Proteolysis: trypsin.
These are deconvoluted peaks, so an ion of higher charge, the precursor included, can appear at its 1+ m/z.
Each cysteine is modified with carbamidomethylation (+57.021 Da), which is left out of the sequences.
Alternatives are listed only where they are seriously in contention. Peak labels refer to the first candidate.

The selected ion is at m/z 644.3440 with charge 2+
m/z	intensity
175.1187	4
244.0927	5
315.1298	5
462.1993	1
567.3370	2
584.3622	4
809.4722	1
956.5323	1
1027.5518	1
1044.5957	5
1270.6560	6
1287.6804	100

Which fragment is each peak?
175.1187 = y1 | 584.3622 = y5 | 1044.5957 = y9 | 244.0927 = b2 | 315.1298 = b3 | 462.1993 = b4 | 567.3370 = y5-NH3 | 956.5323 = y8-NH3 | 1287.6804 = precursor

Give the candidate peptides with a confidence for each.
NEAFLEGPVRR 99%